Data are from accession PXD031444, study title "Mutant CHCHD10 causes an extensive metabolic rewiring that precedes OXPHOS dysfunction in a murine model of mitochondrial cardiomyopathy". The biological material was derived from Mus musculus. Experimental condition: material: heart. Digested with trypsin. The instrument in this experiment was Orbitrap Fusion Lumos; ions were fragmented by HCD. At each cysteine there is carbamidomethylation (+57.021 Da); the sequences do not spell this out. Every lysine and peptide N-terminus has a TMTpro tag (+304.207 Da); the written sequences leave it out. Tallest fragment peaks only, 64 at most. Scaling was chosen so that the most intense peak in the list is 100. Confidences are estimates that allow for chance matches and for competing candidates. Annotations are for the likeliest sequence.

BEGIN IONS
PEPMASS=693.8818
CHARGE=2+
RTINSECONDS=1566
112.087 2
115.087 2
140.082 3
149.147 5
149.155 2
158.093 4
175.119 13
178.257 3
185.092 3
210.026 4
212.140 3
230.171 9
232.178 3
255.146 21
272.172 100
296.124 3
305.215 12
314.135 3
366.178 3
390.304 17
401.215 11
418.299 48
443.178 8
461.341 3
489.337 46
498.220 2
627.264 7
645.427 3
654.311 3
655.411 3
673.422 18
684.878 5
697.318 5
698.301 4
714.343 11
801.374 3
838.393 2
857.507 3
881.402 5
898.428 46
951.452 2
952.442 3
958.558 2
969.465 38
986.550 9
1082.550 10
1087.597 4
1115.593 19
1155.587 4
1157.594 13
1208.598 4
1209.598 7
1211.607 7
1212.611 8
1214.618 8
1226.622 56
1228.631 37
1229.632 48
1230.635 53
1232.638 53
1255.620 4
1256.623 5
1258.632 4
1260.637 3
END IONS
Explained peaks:
y(1) +R 175.119
y(2) +P 272.172
y(3) +E 401.215
y(6) +PSE 714.343
y(7) +S 801.374
y(8) +P 898.428
y(9) +A 969.465
b(1) +L 418.299
b(2) +A 489.337
b(4) +PS 673.422
b(6) +PS 857.507
b(7) +E 986.550
b(8) +E 1115.593
y(1)-17 158.093
y(2)-17 255.146
y(6)-17 697.318
y(8)-17 881.402
y(9)-18 951.452
y(9)-17 952.442
b(4)-18 655.411
a(1) 390.304
a(2) 461.341
a(4) 645.427
a(7) 958.558
a(8) 1087.597
prec-18^2 684.878
int(PS) 185.092
int(PSE-18) 296.124
int(PSE) 314.135
int(PSEE) 443.178
int(PSPSE) 498.220
int(PSPSEE) 627.264
imm R-17 112.087
whole tag 305.215
Peptide call: LAPSPSEEPR
Match confidence: 0.99
Mods: only the fixed ones; Molecular formula: C54[13C]7H100N14[15N]2O20; Calculated mass: 1385.7475 Da; Precursor mass error: +1.1 ppm; Explained intensity: 57%; Cleavages seen: 8 of 9; Protein: LIM domain only 7 (Lmo7, A0AAQ4VMW3); Observed mass: 1385.749 Da